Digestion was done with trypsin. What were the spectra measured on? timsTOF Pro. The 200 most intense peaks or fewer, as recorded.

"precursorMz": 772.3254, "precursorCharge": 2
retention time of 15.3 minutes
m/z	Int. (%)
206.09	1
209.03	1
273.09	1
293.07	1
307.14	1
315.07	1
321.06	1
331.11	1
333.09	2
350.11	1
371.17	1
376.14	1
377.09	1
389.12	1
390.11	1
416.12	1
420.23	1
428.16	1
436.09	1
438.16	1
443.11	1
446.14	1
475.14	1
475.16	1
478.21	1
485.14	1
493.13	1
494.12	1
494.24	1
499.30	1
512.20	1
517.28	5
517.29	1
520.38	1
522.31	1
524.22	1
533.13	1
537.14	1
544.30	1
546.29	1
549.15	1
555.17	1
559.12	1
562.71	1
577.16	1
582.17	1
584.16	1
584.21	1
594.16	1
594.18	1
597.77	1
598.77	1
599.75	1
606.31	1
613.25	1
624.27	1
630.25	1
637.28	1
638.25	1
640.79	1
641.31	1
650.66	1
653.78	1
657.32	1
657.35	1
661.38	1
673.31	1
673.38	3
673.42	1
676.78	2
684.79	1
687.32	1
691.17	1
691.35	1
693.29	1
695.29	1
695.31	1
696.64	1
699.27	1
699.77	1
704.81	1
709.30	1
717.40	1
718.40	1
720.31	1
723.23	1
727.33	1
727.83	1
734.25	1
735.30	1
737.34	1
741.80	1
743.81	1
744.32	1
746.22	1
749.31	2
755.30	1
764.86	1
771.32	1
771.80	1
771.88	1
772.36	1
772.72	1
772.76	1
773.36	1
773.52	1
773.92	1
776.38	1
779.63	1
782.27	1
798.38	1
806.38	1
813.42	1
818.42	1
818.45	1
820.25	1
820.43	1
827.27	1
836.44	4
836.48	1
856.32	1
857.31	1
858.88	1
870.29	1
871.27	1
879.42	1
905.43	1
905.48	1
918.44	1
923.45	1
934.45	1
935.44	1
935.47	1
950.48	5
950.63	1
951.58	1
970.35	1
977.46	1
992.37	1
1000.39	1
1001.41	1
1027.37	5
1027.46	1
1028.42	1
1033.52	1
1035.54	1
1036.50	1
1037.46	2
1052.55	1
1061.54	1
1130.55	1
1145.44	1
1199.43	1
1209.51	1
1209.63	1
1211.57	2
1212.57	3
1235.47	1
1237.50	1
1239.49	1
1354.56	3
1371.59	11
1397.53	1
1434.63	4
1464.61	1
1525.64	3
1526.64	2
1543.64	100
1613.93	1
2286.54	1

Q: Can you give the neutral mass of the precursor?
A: 1542.636 Da, calculated as (m/z − 1.00728) × 2.

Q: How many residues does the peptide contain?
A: Number of residues: 12.

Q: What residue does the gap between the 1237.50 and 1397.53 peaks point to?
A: Gap 160.03: cysteine (C) with carbamidomethylation, residue mass 160.03.

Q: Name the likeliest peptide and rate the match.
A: GDC(+57.02)C(+57.02)TNYRPLC(+57.02)K, probability 99%

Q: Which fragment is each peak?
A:
mz,ion
307.14,y2
315.07,b3-H2O
333.09,b3
371.17,internal-PLC(+57.02)
420.23,y3
517.28,y4
537.14,internal-DC(+57.02)C(+57.02)T
562.71,b9(2+)
594.16,b5
597.77,y9-NH3(2+)
673.38,y5
699.27,b11(2+)
699.77,b11(2+) 13C
735.30,y11-NH3(2+)
743.81,y11(2+)
744.32,y11(2+) 13C
836.44,y6
871.27,b7
950.48,y7
1027.37,b8
1033.52,y8-H2O
1209.51,a10
1211.57,y9
1212.57,y9 13C
1237.50,b10
1354.56,y10-NH3
1371.59,y10
1397.53,b11
1543.64,parent

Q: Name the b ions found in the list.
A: b3, b5, b7, b8, b9, b10 and b11.

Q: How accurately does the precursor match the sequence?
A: The deviation from the calculated m/z of 772.3262 is -1.0 ppm.

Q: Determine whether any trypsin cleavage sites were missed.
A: It has none.